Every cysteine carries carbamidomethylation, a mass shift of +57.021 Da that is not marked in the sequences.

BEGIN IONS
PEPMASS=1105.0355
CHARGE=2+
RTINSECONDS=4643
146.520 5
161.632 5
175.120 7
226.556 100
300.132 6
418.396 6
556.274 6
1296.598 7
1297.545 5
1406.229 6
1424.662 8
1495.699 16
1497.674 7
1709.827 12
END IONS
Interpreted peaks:
175.12: y1 +R
1296.60: y9
1424.66: y10 +Q
1709.83: y13 +TIA
300.13: b3 +NGQ
1495.70: b13
Best candidate: NGQSITIAQYYQQVYNYR [very likely, 90%]
Mods: none | Formula: C99H145N27O31 | Monoisotopic mass: 2208.0600 Da | Precursor error: -1.6 ppm | Cleavages seen: 6 of 17 | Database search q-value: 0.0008 | Precursor neutral mass: 2208.056 Da | Order not fixed by the main ion series: N1-Q3, S4-I5, T6-A8, Y10-Q13, V14-Y17

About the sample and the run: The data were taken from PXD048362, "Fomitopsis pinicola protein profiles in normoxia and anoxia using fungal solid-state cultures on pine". The origin of the sample is Fomitopsis pinicola. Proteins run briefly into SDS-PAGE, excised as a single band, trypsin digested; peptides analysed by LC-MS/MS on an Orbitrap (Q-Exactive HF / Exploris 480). Peptides were produced with trypsin as the protease. Data were collected on Orbitrap Exploris 480.